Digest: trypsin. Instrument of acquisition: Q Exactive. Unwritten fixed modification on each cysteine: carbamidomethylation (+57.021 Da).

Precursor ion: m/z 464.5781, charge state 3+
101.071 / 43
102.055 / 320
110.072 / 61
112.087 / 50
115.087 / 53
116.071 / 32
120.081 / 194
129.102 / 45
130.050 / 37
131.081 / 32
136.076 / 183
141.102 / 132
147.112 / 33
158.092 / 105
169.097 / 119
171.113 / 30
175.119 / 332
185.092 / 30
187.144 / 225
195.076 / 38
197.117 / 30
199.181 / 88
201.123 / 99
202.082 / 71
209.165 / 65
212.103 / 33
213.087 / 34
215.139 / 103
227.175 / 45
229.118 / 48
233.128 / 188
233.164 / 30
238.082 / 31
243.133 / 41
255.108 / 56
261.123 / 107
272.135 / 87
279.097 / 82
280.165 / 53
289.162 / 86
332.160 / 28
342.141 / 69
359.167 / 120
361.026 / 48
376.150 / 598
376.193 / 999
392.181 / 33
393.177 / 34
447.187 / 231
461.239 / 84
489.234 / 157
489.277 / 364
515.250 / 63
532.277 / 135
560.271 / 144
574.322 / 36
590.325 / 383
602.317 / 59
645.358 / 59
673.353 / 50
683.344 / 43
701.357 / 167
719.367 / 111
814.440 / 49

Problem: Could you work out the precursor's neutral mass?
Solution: Neutral mass = 3 × (m/z − 1.00728) = 1390.712 Da.

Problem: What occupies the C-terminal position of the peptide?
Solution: R, that is, arginine.

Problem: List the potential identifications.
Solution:
1. APYDLLETISNR 99%

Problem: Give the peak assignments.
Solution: {"imm E": 102.055, "imm R-NH3": 112.087, "imm Y": 136.076, "a2+": 141.102, "y1-NH3+": 158.092, "b2+": 169.097, "y1+": 175.119, "internal TI-CO": 187.144, "internal LL-CO": 199.181, "internal IS": 201.123, "internal SN": 202.082, "internal TI": 215.139, "internal LL": 227.175, "internal DL": 229.118, "internal PY-CO": 233.128, "internal LE": 243.133, "internal PY": 261.123, "y2-NH3+": 272.135, "internal YD": 279.097, "y2+": 289.162, "b3+": 332.160, "y3-NH3+": 359.167, "internal PYD": 376.150, "y3+": 376.193, "internal YDL": 392.181, "b4+": 447.187, "internal PYDL": 489.234, "y4+": 489.277, "a5+": 532.277, "b5+": 560.271, "y5+": 590.325, "internal PYDLL": 602.317, "a6+": 645.358, "b6+": 673.353, "y6-H2O+": 701.357, "y6+": 719.367, "y7-H2O+": 814.440}

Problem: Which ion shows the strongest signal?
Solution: The peak at m/z 376.193 is y3+: the last 3 residues (SNR), charge 1+.

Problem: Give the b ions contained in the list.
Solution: b2, b3, b4, b5 and b6.

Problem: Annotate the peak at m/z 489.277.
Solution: m/z 489.277 is assigned as y4+, that is, the last 4 residues (ISNR), charge 1+.